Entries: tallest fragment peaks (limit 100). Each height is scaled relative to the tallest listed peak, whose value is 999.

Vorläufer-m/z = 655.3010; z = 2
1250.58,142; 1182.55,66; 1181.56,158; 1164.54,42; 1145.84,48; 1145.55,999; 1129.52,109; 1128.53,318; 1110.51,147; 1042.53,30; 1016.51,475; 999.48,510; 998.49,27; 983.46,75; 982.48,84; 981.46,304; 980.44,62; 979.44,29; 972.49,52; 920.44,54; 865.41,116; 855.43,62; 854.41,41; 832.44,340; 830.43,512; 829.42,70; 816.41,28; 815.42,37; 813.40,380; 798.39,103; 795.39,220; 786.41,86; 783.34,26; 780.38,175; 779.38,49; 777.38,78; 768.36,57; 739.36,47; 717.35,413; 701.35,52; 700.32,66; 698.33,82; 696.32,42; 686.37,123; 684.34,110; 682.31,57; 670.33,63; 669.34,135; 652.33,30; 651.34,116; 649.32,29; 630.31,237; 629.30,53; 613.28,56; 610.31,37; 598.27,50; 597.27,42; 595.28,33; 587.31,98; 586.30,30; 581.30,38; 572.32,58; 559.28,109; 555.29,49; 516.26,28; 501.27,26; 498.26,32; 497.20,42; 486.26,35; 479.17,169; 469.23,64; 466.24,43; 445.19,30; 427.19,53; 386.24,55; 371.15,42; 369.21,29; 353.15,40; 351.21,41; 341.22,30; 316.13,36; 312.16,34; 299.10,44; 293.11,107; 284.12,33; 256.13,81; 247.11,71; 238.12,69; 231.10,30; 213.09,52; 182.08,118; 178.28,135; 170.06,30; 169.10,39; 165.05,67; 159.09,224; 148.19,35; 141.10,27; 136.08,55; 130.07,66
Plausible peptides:
1. ETVDPASLWEY	0.99
Chemical formula: C60H84N12O21
Calculated monoisotopic mass: 1308.5874 Da
Explained intensity: 62%
Backbone bonds with an ion: 10 of 10
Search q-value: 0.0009
Source protein: Fascin (FSCN1, Q16658)
Position in protein: 483-493
Protein's organism: Homo sapiens
Precursor neutral mass: 1308.587 Da
Peak labels: 1145.55 c10; 830.43 c8; 999.48 b9; 1016.51 c9; 717.35 c7; 813.40 b8; 1128.53 b10; 981.46 b9-18; 630.31 c6; 159.09 imm. W; 795.39 b8-18; 1110.51 b10-18; 182.08 y1; 865.41 y7; 684.34 internal PASLWE; 559.28 c5; 293.11 y2-18; 256.13 internal PAS; 829.42 c8-1; 238.12 internal PAS-18; 700.32 b7; 980.44 y8; 682.31 b7-18; 768.36 y6; 613.28 b6; 136.08 imm. Y; 427.19 b4-18; 629.30 c6-1; 213.09 b2-18; 1164.54 z10; 497.20 y3; 371.15 internal DPAS; 169.10 internal PA; 316.13 internal WE; 312.16 b3-18; 284.12 internal DPA; 595.28 b6-18; 445.19 b4; 231.10 b2; 369.21 internal PASL; 141.10 internal PA-28

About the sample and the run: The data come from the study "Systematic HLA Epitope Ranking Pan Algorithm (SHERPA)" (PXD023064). Species of origin: Homo sapiens. The spectra come from peptides that were not subjected to protease digestion. Instrument: Orbitrap Fusion Lumos, EThcD.